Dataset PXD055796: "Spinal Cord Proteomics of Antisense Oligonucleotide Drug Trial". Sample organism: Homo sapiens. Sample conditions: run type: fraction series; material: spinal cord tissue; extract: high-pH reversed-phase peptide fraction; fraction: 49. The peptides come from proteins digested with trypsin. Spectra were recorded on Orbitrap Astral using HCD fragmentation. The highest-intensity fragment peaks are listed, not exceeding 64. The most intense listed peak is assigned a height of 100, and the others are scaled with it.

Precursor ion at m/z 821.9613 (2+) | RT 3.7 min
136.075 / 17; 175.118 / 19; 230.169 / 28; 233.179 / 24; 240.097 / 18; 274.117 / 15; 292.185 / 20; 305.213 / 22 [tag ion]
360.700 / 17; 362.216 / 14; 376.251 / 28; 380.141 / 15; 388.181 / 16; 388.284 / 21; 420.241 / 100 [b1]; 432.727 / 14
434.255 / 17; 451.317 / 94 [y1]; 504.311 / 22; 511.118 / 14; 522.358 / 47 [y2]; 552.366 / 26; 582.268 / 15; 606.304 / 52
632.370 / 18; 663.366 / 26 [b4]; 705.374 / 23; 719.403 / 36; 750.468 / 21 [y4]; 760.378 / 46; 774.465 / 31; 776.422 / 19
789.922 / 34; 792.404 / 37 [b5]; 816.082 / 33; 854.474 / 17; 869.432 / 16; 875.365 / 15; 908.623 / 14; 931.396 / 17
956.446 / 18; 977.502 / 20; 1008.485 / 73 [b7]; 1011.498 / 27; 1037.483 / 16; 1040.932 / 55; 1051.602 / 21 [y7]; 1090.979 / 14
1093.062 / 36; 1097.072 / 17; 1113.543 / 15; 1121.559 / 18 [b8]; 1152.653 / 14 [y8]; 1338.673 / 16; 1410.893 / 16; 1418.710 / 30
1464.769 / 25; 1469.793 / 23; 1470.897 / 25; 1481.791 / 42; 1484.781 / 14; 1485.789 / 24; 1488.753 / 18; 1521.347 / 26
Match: [TMTpro]-DATAETDLAK[TMTpro]
ID confidence: 99%
Chemical formula: C58[13C]14H121N13[15N]4O25 | Matched intensity: 28% | Cleavages seen: 9 of 9 | Protein: Protein disulfide-isomerase A4 (PDIA4, P13667) | Position in protein: 236-245 | Species: Homo sapiens | Specificity: one end was not made by the enzyme | Order not fixed by the main ion series: none